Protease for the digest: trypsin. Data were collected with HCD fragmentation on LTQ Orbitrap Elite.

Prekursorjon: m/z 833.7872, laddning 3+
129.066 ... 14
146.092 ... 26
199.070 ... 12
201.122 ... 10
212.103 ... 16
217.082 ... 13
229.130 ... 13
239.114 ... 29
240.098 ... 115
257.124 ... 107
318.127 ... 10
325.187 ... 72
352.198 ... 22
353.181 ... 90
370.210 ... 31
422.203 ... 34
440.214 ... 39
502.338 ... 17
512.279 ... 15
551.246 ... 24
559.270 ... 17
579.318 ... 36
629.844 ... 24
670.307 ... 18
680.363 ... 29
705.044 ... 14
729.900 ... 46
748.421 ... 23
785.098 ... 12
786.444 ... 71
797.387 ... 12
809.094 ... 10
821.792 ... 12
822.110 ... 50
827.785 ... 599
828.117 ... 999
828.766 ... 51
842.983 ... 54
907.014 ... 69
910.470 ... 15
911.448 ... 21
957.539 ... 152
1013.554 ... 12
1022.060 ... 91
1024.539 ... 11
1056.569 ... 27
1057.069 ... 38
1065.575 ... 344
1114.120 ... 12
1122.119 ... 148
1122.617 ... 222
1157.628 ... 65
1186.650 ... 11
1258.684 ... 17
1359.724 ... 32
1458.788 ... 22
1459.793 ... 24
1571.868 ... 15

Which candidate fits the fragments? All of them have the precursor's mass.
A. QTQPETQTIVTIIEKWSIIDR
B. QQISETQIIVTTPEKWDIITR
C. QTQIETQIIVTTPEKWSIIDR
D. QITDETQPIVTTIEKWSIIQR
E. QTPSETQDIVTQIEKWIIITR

Option: B; peptide: QQISETQIIVTTPEKWDIITR. Per candidate, the matched b and y ions number 0 for A, 19 for B, 0 for C, 0 for D and 1 for E.

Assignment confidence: 99%
Fragment ions:
parent-17^3 828.12
parent-18^3 827.79
y18^2 1065.58
b10-18 1122.62
y16^2 957.54
y19^2 1122.12
b2-17 240.10
b2 257.12
y17^2 1022.06
b3-17 353.18
y13^2 786.44
y15^2 907.01
y9 1157.63
y14^2 842.98
y12^2 729.90
b4-17 440.21
y18-17^2 1057.07
y9^2 579.32
y11 1359.72
b3 370.21
y11^2 680.36
b2-18 239.11
y18-18^2 1056.57
y10^2 629.84
y12+i 1459.79
b3-18 352.20
y12 1458.79
b8-17 911.45
b6-17 670.31
y10 1258.68
y4 502.34
b8-18 910.47
y13 1571.87
internal SE 217.08
a2 229.13
y17-17^2 1013.55
b7-18 797.39
internal SE-18 199.07
b9-17 1024.54
internal SET 318.13
internal IS 201.12